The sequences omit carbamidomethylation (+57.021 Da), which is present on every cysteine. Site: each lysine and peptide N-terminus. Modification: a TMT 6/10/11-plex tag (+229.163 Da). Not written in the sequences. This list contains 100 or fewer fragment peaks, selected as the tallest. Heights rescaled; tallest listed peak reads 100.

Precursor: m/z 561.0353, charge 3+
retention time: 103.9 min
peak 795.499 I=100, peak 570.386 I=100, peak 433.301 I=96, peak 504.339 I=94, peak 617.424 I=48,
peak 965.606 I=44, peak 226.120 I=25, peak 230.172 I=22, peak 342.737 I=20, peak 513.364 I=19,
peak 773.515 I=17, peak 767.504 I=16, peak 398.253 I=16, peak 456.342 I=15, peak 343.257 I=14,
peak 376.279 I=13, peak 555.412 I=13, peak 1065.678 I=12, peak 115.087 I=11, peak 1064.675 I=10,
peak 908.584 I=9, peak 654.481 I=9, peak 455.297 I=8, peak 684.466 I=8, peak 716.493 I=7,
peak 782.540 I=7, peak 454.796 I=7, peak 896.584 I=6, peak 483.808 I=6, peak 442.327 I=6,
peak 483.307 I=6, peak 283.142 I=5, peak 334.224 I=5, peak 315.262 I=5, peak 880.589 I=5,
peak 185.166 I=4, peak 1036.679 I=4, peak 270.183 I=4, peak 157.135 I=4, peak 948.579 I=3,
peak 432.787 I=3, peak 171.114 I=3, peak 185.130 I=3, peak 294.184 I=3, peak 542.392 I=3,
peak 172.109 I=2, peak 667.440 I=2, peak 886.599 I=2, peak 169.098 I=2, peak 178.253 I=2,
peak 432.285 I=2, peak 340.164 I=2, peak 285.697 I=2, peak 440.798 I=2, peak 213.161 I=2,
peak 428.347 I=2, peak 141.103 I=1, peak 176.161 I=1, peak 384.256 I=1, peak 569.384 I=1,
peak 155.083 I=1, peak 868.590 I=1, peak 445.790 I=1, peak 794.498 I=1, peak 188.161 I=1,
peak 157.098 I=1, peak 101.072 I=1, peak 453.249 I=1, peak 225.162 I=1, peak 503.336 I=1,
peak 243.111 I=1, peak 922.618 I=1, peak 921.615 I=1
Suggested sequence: LLGGPQIGVIAGK
Est. probability: 0.99
Calculated monoisotopic mass: 1680.0704 Da | Bonds covered: 12 of 12 | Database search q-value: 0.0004 | Protein's organism: Desulfitobacterium hafniense | Residues whose order the peaks leave open: none
Annotation: y1 at 376.279, y2 at 433.301, y3 at 504.339, y4 at 617.424, y5 at 716.493, y6 at 773.515, y7 at 886.599, b1 at 343.257, b2 at 456.342, b3 at 513.364, b4 at 570.386, b5 at 667.440, b6 at 795.499, b7 at 908.584, b8 at 965.606, b9 at 1064.675, b8-NH3 at 948.579, a1 at 315.262, a2 at 428.347, a4 at 542.392, a6 at 767.504, a7 at 880.589, a9 at 1036.679, internal GP at 155.083, internal GV at 157.098, internal IA-CO at 157.135, internal LG at 171.114, internal IA at 185.130, internal VI-CO at 185.166, internal VI at 213.161, internal PQ at 226.120, internal IGV at 270.183, internal GPQ at 283.142, internal GGPQ at 340.164, Imm-Q at 101.072, cleaved tag at 230.172, b9 M+1 at 1065.678

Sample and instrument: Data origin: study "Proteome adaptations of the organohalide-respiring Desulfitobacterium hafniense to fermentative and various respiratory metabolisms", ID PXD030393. The sample was prepared from Desulfitobacterium hafniense DCB-2. The sample: strain: DCB-2; material: cells; extract: OFF-Gel peptide fraction; fraction: 12. Proteins were proteolysed with trypsin. The fragmentation method was HCD, and the measurements were made on Orbitrap Fusion Lumos.